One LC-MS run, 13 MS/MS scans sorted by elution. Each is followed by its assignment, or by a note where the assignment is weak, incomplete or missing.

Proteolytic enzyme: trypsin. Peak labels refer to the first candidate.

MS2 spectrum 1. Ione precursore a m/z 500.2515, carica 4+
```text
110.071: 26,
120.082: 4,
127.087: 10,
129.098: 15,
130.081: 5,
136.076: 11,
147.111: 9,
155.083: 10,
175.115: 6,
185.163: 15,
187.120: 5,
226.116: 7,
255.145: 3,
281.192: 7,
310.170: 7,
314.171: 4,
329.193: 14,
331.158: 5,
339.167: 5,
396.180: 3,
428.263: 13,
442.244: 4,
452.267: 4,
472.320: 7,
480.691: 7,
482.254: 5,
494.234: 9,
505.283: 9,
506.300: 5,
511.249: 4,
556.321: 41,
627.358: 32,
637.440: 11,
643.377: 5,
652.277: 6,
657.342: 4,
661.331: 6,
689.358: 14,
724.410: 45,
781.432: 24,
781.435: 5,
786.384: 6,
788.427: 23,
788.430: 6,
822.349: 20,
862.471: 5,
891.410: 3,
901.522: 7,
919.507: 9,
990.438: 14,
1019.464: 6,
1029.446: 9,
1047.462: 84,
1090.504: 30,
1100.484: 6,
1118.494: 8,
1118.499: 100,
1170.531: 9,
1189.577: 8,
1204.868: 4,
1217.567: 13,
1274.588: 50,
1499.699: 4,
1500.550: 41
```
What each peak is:
329.193  y3 +GPR
428.263  y4 +V
556.321  y6 +GA
627.358  y7 +A
724.410  y8 +P
781.432  y9 +G
652.277  b6
1118.499  b12
1217.567  b13 +V
1274.588  b14 +G
1499.699  b17 +PAG
255.145  y2-NH3
1100.484  b12-H2O
1090.504  a12
1189.577  a13
127.087  internal PG-CO
155.083  internal PG
110.071  imm(H)
Peptide: HGN[Deamidated]RGEPGPAGSVGPAGAVGPR, 0.80; anything else, 0.20

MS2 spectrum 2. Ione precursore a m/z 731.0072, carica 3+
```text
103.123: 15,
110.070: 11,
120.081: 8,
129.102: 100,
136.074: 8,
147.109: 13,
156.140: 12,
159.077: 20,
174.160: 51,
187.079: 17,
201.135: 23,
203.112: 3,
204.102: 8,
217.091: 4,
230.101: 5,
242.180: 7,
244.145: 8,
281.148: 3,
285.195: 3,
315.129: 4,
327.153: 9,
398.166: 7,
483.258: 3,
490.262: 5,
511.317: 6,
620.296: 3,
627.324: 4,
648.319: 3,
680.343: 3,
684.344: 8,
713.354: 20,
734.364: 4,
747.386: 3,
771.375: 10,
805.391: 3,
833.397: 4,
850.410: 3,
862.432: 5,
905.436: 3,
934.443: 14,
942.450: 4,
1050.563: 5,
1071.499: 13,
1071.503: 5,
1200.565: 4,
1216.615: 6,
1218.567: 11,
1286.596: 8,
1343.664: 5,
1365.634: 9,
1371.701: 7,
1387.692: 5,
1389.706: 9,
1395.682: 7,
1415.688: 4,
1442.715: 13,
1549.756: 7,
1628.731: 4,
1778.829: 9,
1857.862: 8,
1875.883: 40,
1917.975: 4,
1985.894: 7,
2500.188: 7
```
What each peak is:
490.262  y5
627.324  y6 +H
684.344  y7 +G
771.375  y8 +S
934.443  y9 +Y
1071.499  y10 +H
1218.567  y11 +F
1365.634  y12 +F
1549.756  y14 +AL
1778.829  y16 +ND
1875.883  y17 +P
315.129  b3 +DAQ
129.102  y1-H2O
1200.565  y11-H2O
1857.862  y17-H2O
159.077  a2
398.166  internal PNDA
110.070  imm(H)
120.081  imm(F)
136.074  imm(Y)
Peptide: DAQPNDALFFHYSGHGGQTK via the M+1 peak, 0.99

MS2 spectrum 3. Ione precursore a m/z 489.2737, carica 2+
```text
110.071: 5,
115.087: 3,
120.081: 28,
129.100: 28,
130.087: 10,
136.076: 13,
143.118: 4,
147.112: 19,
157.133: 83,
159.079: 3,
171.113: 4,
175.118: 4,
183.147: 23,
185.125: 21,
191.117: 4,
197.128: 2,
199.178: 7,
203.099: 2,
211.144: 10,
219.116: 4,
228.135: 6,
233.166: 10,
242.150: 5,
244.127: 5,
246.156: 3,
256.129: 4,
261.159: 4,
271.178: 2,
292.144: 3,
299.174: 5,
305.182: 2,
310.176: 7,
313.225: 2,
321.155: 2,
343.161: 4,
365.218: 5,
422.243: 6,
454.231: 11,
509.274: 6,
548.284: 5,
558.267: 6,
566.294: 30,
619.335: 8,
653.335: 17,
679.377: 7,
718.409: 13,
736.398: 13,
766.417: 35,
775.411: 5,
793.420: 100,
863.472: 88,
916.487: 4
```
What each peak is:
147.112  y1 +K
365.218  y3 +FA
422.243  y4 +G
509.274  y5 +S
566.294  y6 +G
679.377  y7 +L
736.398  y8 +G
793.420  y9 +G
242.150  b3 +ALG
299.174  b4 +G
130.087  y1-NH3
548.284  y6-H2O
775.411  y9-H2O
157.133  a2
271.178  a4
143.118  internal LG-CO
171.113  internal LG
228.135  internal LGG
120.081  imm(F)
Peptide: ALGGLGSGFAK, 0.99

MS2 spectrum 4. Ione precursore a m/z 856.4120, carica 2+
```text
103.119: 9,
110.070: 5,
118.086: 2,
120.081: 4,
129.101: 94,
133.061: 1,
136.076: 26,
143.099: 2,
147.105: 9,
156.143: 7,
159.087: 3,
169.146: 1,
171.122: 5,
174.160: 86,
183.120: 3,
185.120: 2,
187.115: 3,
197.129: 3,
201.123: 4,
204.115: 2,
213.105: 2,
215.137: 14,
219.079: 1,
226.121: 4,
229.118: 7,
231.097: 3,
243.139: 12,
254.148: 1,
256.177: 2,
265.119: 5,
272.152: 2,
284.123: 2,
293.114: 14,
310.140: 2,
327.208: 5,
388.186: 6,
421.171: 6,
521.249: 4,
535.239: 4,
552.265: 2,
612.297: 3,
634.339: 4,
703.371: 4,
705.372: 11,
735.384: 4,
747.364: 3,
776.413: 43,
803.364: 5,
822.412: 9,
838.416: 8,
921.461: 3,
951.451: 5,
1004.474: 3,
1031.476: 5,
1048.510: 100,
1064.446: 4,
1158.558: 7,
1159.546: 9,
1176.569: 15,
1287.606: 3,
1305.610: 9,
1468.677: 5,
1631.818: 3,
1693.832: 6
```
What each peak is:
521.249  y4
634.339  y5 +L
735.384  y6 +T
822.412  y7 +S
951.451  y8 +E
1048.510  y9 +P
1176.569  y10 +Q
1305.610  y11 +E
1468.677  y12 +Y
243.139  b2 +EI
535.239  b4 +YE
1031.476  y9-NH3
1158.558  y10-H2O
1159.546  y10-NH3
1287.606  y11-H2O
388.186  b3-H2O
215.137  a2
421.171  internal YEQ
136.076  imm(Y)
Peptide: EIYEQPESTLNTMR via the M+1 peak, 0.90

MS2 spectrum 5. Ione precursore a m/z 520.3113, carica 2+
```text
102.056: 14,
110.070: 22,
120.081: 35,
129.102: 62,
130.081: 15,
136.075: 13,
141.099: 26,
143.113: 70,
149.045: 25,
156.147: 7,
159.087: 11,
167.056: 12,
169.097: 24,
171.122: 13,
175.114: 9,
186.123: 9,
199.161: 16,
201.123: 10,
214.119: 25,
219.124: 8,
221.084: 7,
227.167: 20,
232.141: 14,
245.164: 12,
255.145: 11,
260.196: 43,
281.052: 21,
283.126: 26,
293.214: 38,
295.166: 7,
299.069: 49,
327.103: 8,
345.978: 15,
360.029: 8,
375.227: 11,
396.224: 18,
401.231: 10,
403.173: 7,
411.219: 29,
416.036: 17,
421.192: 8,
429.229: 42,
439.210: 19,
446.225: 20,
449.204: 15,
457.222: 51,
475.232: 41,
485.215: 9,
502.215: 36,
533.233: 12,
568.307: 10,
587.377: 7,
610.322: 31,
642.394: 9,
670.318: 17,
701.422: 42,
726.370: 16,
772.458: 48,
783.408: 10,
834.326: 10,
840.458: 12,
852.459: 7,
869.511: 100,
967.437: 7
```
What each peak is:
260.196  y2 +LK
375.227  y3 +D
587.377  y5 +LV
701.422  y6 +N
772.458  y7 +A
869.511  y8 +P
129.102  y1-H2O
Peptide: GLPANLVDLK, 0.99

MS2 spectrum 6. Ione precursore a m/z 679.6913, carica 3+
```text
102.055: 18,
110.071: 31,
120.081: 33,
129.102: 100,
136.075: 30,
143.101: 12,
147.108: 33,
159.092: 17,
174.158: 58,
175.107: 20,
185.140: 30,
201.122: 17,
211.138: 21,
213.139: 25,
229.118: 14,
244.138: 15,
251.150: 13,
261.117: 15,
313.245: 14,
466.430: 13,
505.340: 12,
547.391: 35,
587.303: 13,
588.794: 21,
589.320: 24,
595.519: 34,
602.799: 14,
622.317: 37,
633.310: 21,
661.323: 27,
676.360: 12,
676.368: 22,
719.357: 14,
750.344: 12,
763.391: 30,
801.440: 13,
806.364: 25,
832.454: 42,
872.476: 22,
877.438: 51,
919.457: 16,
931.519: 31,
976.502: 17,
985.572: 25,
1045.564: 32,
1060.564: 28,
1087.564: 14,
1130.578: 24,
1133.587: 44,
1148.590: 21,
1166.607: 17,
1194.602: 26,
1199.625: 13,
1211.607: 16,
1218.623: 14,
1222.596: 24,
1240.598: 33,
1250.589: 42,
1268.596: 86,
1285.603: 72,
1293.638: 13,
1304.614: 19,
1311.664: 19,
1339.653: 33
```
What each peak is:
676.360  y6
763.391  y7 +S
877.438  y8 +N
976.502  y9 +V
622.317  b5
832.454  b7 +PL
931.519  b8 +V
1060.564  b9 +E
102.055  a1
110.071  imm(H)
Peptide: ELHLEPLVEVNSSAELTR via the M+1 peak, 0.90

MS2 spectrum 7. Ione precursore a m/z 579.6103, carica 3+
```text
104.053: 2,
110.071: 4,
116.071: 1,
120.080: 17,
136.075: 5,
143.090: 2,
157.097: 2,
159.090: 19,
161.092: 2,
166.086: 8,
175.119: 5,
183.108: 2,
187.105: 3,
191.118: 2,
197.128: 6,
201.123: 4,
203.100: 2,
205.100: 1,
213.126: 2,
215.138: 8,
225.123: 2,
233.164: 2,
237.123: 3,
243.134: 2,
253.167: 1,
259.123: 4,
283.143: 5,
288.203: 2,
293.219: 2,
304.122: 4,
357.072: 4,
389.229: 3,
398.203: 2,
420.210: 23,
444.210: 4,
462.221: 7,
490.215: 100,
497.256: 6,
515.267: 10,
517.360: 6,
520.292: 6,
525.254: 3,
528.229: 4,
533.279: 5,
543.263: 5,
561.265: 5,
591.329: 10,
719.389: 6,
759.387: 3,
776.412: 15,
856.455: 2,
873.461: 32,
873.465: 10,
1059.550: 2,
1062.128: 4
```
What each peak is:
175.119  y1 +R
288.203  y2 +L
520.292  y4 +MT
591.329  y5 +A
719.389  y6 +Q
776.412  y7 +G
873.461  y8 +P
1059.550  y9 +W
243.134  b2 +EI
759.387  y7-NH3
225.123  b2-H2O
528.229  b5-H2O
215.138  a2
283.143  internal PGQ
104.053  imm(M)
159.090  imm(W)
Peptide: EISDTMWPGQAMTLR via the M+1 peak, 0.99

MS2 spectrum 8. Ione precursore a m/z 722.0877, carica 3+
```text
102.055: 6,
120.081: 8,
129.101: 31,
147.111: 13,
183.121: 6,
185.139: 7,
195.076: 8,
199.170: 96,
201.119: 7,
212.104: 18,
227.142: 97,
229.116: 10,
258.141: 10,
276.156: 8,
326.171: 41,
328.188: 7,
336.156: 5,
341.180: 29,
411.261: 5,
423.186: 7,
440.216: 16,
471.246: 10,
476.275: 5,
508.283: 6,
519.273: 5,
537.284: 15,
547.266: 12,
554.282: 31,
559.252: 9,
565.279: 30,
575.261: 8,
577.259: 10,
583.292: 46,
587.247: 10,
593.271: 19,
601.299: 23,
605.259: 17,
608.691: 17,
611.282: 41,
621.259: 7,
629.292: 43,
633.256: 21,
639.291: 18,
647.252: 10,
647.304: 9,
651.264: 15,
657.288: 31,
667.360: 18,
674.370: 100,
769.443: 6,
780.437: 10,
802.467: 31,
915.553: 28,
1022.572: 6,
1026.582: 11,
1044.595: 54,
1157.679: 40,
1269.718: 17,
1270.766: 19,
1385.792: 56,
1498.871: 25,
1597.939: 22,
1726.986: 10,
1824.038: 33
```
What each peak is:
147.111  y1 +K
276.156  y2 +E
476.275  y4 +SI
674.370  y6 +PT
802.467  y7 +K
915.553  y8 +L
1044.595  y9 +E
1157.679  y10 +I
1270.766  y11 +L
1385.792  y12 +D
1498.871  y13 +I
1597.939  y14 +V
1726.986  y15 +E
1824.038  y16 +P
129.101  y1-H2O
1026.582  y9-H2O
326.171  internal PEV
328.188  internal VID
440.216  internal NPEV
471.246  internal DLIE
554.282  internal PEVID
102.055  imm(E)
Peptide: ILNPEVIDLIELKPTSIEK, 0.99

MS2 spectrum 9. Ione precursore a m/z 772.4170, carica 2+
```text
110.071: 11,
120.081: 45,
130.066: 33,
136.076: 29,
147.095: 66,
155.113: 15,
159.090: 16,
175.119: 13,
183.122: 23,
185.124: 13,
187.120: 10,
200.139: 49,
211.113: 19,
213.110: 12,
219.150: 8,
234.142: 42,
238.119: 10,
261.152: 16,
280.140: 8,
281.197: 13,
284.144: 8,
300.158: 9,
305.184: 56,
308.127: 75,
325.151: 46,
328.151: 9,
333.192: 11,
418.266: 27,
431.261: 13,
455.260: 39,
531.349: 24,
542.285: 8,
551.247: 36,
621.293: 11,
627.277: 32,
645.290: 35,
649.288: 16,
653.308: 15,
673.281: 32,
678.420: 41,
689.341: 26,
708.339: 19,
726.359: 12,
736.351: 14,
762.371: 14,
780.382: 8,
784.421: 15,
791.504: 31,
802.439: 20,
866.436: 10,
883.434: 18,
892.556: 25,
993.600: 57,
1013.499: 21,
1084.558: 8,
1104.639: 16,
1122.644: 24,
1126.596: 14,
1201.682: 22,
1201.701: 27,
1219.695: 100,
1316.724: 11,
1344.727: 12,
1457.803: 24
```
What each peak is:
234.142  y2 +SK
305.184  y3 +A
418.266  y4 +I
531.349  y5 +L
678.420  y6 +F
791.504  y7 +L
892.556  y8 +T
993.600  y9 +T
1122.644  y10 +E
1219.695  y11 +P
325.151  b3 +N[Ammonia-loss]LN
551.247  b5 +PE
866.436  b8 +TTL
1013.499  b9 +F
1104.639  y10-H2O
1201.682  y11-H2O
1316.724  y12-NH3
308.127  b3-NH3
328.151  internal PET
542.285  internal PETTL
120.081  imm(F)
Peptide: N[Ammonia-loss]LNPETTLFLIASK, 0.60; NLN[Ammonia-loss]PETTLFLIASK, 0.15; anything else, 0.25

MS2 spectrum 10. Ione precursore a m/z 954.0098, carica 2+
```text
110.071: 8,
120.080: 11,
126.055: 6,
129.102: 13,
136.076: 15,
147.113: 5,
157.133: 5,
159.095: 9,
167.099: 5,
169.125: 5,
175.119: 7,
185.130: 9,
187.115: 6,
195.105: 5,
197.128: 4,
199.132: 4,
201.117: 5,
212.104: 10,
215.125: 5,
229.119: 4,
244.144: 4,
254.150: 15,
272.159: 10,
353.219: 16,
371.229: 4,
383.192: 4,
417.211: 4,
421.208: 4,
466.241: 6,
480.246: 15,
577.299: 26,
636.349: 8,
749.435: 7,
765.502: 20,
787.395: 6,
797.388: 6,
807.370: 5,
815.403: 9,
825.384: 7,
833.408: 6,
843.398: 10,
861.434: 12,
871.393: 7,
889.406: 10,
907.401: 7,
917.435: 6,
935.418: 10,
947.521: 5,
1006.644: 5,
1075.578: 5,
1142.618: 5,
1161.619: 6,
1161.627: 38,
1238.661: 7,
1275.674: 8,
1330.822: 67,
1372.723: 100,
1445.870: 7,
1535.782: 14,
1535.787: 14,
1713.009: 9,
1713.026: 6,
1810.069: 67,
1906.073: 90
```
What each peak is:
175.119  y1 +R
466.241  y3 +YQ
636.349  y5 +GI
749.435  y6 +L
1161.627  y10
1275.674  y11 +N
1372.723  y12 +P
1535.787  y13 +Y
185.130  b2 +AL
272.159  b3 +S
371.229  b4 +V
254.150  b3-H2O
353.219  b4-H2O
157.133  a2
136.076  imm(Y)
Peptide: ALSVYPNPSDLLGIYQR via the M+1 peak, 0.99

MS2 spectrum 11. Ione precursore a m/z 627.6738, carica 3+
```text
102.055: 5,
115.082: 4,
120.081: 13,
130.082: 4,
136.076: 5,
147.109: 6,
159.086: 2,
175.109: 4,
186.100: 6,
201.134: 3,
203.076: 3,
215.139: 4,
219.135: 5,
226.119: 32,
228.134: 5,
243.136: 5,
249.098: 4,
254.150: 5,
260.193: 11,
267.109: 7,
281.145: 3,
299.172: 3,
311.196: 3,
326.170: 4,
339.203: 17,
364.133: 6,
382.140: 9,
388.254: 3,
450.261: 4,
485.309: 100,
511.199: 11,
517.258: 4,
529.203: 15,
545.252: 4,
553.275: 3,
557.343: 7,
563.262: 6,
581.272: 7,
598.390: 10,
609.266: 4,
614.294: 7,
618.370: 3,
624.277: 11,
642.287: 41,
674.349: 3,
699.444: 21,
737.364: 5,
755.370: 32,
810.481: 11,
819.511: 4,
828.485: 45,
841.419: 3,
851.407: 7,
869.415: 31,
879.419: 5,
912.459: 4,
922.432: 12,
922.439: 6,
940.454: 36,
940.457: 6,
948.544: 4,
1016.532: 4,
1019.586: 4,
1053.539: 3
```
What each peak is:
260.193  y2 +IK
388.254  y3 +Q
485.309  y4 +P
598.390  y5 +I
699.444  y6 +T
828.485  y7 +E
810.481  y7-H2O
102.055  a1
299.172  internal NAI
339.203  internal IPQ
120.081  imm(F)
Peptide: ESEFLFNAIETIPQIK via the M+2 peak, 0.70; anything else, 0.30

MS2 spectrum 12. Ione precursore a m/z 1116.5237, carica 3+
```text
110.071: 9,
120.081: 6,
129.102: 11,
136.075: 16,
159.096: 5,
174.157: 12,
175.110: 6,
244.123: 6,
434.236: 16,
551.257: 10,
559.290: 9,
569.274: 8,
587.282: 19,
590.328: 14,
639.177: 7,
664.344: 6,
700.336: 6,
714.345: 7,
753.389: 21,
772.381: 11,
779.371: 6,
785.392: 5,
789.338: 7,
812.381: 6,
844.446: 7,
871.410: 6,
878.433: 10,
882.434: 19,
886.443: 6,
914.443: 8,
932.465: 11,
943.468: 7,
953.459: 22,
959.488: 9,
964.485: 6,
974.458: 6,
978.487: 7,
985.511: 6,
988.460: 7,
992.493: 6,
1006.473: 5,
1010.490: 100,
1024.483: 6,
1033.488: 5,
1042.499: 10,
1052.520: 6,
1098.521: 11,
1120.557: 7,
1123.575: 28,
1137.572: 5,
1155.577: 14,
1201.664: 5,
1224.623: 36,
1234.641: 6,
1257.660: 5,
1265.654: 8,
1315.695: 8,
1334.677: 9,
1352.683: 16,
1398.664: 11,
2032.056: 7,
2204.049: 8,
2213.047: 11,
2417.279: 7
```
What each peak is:
434.236  y4
590.328  y6 +GV
753.389  y7 +Y
882.434  y8 +E
953.459  y9 +A
1010.490  y10 +G
1123.575  y11 +I
1224.623  y12 +T
1352.683  y13 +Q
974.458  y18^2
587.282  b6
785.392  b8 +PT
1155.577  b11 +EQL
1398.664  b13 +NE
992.493  y10-H2O
1334.677  y13-H2O
569.274  b6-H2O
1024.483  b10-H2O
1137.572  b11-H2O
129.102  a2
559.290  a6
700.336  internal PFPTEQ
120.081  imm(F)
136.075  imm(Y)
Peptide: VGEGPFPTEQLNEYGDM[Oxidation]LQTIGAEYGVTTGR via the M+2 peak, 0.95

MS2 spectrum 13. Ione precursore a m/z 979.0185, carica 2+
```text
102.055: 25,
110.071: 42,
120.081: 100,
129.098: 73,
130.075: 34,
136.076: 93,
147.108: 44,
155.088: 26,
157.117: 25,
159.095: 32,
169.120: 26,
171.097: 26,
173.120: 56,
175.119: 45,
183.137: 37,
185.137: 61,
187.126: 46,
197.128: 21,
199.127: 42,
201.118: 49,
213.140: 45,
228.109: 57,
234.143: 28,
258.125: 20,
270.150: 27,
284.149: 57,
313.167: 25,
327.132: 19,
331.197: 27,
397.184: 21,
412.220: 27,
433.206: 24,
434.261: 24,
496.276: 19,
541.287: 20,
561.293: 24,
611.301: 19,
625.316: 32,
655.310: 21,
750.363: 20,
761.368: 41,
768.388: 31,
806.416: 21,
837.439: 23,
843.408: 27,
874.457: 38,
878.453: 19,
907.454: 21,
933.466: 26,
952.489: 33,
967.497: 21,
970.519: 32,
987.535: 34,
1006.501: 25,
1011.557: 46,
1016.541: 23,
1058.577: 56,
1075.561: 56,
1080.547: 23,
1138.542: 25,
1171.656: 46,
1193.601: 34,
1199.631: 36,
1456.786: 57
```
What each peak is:
175.119  y1 +R
933.466  y8
1075.561  y10 +AA
327.132  b3 +NDP
655.310  b7
768.388  b8 +L
1011.557  y10-CH4SO
102.055  imm(E)
Peptide: NDPLSGALIAAIM[Oxidation]QEAGLR via the M+1 peak, 0.40; anything else, 0.60